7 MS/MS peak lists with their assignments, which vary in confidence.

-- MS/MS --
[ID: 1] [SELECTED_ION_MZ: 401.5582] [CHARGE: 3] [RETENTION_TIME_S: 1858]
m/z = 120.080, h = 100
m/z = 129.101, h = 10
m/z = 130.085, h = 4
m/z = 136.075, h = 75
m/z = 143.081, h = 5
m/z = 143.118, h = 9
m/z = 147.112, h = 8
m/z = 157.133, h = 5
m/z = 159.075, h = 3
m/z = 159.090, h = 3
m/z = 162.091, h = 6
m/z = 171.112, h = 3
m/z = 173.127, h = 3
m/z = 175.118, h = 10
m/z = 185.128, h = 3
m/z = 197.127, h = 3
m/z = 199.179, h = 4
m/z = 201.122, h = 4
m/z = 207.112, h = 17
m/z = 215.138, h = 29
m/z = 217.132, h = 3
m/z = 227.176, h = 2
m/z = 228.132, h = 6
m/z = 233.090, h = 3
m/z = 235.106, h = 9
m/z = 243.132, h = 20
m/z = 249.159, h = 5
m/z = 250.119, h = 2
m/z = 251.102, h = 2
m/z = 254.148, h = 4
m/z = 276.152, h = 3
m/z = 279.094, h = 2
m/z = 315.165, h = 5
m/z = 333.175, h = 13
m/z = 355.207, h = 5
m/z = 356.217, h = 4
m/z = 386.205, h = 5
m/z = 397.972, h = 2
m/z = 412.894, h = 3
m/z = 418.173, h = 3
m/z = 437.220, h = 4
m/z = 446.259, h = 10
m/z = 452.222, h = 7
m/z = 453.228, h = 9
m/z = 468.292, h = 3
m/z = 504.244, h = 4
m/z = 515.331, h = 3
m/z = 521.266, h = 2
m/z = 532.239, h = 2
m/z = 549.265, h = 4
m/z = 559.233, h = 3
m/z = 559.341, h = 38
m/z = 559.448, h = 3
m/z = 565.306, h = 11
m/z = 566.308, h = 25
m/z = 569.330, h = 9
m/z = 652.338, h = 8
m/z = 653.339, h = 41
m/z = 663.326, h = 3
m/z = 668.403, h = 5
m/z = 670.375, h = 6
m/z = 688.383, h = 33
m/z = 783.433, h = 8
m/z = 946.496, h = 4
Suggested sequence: AAIYDVTLHAK isolated at M+1
Confidence: firm
Chemical formula: C55H88N14O16; Explained intensity: 20%; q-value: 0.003; Precursor neutral mass: 1201.653 Da (M+1 peak)
Annotation: 129.10 is y1-H2O; 130.09 is y1-NH3; 136.08 is Y immonium; 143.08 is b2; 147.11 is y1; 201.12 is y2-NH3; 355.21 is y3; 468.29 is y4; 668.40 is y6; 783.43 is y7; 946.50 is y8

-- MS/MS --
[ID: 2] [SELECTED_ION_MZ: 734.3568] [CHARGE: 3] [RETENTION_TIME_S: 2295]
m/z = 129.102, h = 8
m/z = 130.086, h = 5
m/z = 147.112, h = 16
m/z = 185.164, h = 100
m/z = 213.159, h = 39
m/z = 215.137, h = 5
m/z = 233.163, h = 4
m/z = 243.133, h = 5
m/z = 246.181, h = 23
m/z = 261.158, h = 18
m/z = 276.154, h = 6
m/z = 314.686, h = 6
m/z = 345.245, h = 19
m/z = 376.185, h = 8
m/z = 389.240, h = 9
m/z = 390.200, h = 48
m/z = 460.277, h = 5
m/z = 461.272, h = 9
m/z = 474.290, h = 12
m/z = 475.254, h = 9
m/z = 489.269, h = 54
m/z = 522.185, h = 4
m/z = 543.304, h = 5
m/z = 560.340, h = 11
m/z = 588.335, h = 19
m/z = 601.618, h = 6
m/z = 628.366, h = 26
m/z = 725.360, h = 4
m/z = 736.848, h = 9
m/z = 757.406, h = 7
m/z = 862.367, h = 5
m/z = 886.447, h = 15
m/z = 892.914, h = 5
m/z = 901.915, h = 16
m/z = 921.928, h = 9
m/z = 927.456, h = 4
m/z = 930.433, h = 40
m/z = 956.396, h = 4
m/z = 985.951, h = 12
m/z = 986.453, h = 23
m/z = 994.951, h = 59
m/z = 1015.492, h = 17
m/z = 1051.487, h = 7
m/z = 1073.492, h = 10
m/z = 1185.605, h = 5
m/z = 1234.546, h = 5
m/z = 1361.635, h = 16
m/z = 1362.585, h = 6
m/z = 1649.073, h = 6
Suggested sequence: VIEGPTDQPNIEEEPAALEK + a sodium ion in place of a proton (+21.982 Da) (site open)
Confidence: good
Precursor neutral mass: 2200.049 Da
Annotation: 129.10 is y1-H2O; 130.09 is y1-NH3; 147.11 is y1; 185.16 is a2; 213.16 is b2; 215.14 is internal-IE-CO; 243.13 is internal-IE; 276.15 is y2; 314.69 is y6 2+; 389.24 is y3; 460.28 is y4; 628.37 is y6; 725.36 is y13-H2O 2+; 757.41 is y7; 886.45 is y8; 892.91 is y16-H2O 2+; 901.92 is y16 2+; 921.93 is y17-NH3 2+; 930.43 is y17 2+; 985.95 is y18-H2O 2+; 986.45 is y18-NH3 2+; 994.95 is y18 2+; 1015.49 is y9; 1051.49 is y19 2+; 1073.49 is b10

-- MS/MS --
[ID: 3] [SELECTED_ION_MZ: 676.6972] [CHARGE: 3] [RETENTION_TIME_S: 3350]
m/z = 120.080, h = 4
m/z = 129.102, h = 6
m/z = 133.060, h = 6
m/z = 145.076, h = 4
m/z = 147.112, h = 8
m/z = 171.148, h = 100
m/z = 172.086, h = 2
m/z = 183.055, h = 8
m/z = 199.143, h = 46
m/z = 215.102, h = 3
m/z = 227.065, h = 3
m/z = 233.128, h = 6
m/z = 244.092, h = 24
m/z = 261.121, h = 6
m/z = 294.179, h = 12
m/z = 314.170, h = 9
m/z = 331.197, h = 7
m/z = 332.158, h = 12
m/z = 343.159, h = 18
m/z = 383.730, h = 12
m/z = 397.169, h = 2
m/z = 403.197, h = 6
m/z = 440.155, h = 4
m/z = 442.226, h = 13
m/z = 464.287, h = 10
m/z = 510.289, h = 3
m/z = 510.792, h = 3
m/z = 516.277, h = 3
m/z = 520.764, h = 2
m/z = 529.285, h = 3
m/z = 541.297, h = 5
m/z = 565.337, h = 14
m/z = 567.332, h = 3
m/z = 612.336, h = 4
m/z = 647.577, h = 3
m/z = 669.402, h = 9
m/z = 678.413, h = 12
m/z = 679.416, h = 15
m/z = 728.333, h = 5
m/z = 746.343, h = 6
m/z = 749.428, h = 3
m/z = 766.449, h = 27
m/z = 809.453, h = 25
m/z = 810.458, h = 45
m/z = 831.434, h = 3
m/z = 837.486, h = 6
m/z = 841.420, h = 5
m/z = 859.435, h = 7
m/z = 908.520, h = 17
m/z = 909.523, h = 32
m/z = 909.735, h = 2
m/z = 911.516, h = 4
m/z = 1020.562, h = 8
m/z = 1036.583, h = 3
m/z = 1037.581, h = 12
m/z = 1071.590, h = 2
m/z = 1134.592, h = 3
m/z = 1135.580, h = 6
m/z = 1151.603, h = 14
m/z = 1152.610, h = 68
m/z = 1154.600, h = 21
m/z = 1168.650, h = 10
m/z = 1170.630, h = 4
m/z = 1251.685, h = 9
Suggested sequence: QVDAFQGIPYAAPPIGNLR isolated at M+1
Confidence: good
Chemical formula: C93H143N25O26; Explained intensity: 33%; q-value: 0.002; Precursor neutral mass: 2027.070 Da (M+1 peak)
Annotation: 120.08 is F immonium; 343.16 is b3; 383.73 is y7 2+; 397.17 is b4-NH3; 669.40 is y6; 728.33 is b7-H2O; 746.34 is b7; 749.43 is y7-NH3; 766.45 is y7; 831.43 is a8; 837.49 is y8; 841.42 is b8-H2O; 859.44 is b8; 908.52 is y9; 909.52 is y9 iso1; 1071.59 is y10; 1151.60 is y11-NH3; 1152.61 is y11-NH3 iso1; 1168.65 is y11

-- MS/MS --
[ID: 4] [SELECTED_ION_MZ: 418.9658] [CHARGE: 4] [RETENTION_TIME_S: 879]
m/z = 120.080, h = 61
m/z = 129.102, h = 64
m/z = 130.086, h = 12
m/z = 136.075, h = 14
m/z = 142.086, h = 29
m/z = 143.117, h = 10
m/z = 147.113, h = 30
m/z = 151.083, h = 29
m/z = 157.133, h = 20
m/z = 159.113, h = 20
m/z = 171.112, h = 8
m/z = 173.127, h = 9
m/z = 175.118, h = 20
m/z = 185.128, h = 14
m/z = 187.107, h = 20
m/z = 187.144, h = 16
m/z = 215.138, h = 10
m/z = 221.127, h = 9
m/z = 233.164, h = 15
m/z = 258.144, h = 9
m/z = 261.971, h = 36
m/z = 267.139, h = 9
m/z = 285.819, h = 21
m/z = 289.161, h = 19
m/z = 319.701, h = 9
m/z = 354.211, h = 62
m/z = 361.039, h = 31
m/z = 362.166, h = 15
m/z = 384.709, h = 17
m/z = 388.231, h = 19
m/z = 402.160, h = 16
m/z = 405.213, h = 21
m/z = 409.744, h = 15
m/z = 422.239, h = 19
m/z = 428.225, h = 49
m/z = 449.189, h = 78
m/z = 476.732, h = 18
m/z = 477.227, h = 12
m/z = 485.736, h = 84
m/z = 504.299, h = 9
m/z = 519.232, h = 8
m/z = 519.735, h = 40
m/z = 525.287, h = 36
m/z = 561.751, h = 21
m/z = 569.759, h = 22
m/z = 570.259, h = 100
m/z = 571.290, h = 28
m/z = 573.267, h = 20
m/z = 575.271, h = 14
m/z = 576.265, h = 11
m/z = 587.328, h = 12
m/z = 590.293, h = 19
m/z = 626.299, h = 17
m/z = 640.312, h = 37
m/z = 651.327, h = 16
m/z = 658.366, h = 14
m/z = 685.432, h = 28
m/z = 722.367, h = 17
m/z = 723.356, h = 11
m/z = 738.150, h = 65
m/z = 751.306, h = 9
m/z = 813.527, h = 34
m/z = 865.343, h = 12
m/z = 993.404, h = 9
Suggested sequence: K[+58.0055]FAQGLDSKDHVNR
Confidence: fair
Precursor neutral mass: 1671.834 Da
Annotation: 120.08 is F immonium; 159.11 is a1; 175.12 is y1; 267.14 is b4 2+; 285.82 is y7 3+; 289.16 is y2; 384.71 is y6 2+; 388.23 is y3; 405.21 is b3; 428.23 is y7 2+; 476.73 is y8-H2O 2+; 477.23 is y8-NH3 2+; 485.74 is y8 2+; 525.29 is y4; 573.27 is b5-NH3; 590.29 is b5; 626.30 is y11-NH3 2+; 640.31 is y5

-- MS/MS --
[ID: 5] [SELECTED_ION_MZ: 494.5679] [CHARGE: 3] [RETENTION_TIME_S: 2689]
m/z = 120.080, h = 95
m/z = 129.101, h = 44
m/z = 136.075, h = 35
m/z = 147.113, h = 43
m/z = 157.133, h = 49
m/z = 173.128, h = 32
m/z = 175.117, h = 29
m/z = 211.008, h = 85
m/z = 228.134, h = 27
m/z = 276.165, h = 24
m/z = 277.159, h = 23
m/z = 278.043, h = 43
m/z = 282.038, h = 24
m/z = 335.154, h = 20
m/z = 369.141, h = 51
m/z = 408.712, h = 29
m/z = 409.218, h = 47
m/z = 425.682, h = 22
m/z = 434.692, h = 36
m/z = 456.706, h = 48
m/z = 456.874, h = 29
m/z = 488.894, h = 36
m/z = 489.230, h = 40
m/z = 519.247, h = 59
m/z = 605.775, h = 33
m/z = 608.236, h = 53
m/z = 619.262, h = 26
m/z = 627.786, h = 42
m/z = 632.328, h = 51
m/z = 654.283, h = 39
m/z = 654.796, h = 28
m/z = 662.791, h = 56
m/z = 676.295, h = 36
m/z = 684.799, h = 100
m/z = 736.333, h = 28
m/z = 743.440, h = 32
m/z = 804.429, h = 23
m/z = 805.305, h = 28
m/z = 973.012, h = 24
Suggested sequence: INNIDEILNETR with a calcium ion in place of two protons (+37.947 Da); the site is not settled
Confidence: good
Precursor neutral mass: 1480.682 Da
Annotation: 175.12 is y1; 228.13 is b2; 276.17 is y2; 456.71 is y7 2+; 488.89 is prec-NH3 3+; 489.23 is prec-NH3 3+ iso1; 519.25 is y4; 619.26 is y10-NH3 2+; 627.79 is y10 2+; 632.33 is y5; 676.30 is y11-NH3 2+; 684.80 is y11 2+

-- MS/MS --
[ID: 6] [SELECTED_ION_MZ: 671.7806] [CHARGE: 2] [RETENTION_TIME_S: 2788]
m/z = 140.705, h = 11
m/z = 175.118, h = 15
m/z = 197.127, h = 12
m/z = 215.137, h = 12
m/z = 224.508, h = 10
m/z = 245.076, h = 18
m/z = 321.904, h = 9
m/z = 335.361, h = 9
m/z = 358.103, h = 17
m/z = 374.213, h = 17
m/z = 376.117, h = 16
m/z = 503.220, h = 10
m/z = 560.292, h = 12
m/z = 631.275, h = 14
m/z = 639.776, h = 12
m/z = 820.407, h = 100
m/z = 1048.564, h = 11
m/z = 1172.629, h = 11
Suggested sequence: EDMM[+15.9949]PYWAQR
Confidence: firm
Chemical formula: C58H83N15O18S2; Explained intensity: 65%; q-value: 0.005; Precursor neutral mass: 1341.547 Da
Annotation: 175.12 is y1; 245.08 is b2; 358.10 is b3-H2O; 374.21 is y3; 376.12 is b3; 560.29 is y4; 639.78 is prec-CH4SO 2+; 820.41 is y6

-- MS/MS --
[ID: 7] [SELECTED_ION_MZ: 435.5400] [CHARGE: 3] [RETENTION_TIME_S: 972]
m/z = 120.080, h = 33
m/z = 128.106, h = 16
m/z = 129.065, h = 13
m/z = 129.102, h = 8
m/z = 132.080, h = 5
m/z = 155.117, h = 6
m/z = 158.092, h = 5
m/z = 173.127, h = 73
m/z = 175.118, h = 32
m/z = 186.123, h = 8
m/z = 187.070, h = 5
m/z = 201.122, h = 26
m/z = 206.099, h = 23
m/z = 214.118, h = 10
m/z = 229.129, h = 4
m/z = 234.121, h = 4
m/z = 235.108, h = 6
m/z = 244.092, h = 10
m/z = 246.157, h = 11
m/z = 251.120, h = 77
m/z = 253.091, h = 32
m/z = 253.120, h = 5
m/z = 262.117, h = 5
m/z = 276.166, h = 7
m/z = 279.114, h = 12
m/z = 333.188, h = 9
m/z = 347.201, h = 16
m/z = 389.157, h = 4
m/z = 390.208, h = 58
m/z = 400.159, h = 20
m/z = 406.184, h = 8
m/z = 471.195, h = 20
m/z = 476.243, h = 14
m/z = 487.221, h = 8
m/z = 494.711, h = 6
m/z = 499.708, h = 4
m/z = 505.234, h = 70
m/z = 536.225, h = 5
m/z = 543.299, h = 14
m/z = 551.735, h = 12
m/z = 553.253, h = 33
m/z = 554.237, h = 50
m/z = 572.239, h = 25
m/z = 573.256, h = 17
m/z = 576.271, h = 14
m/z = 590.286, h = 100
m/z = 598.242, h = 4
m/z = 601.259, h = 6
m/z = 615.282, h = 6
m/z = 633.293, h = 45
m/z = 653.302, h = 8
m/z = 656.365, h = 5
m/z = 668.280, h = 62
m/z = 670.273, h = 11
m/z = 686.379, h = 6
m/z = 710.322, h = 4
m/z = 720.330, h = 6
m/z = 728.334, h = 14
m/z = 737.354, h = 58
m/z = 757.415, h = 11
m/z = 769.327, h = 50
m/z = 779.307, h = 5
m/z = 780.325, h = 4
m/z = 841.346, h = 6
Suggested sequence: DHFATVGADGSAR isolated at M+1
Confidence: firm
Chemical formula: C54H82N18O20; Explained intensity: 39%; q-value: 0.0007; Precursor neutral mass: 1303.598 Da (M+1 peak)
Annotation: 120.08 is F immonium; 158.09 is y1-NH3; 175.12 is y1; 229.13 is y2-NH3; 244.09 is internal-GAD; 246.16 is y2; 253.09 is b2; 253.12 is y5 2+; 333.19 is y3; 390.21 is y4; 400.16 is b3; 471.20 is b4; 487.22 is y5-H2O; 505.23 is y5; 554.24 is b5-H2O; 572.24 is b5; 576.27 is y6; 615.28 is y7-H2O; 633.29 is y7; 653.30 is b6-H2O; 710.32 is b7-H2O; 728.33 is b7

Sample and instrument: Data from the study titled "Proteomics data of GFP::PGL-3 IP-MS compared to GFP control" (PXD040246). Biological source: Caenorhabditis elegans. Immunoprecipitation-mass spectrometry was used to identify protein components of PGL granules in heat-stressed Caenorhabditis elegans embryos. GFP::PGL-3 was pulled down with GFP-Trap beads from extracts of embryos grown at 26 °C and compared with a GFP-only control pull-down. Sample conditions: material: embryos; treatment: heat stress (26 °C); extract: GFP-Trap immunoprecipitation. Proteins were proteolysed with trypsin. The peptide ions were fragmented by HCD; the mass spectrometer was Orbitrap Exploris 480.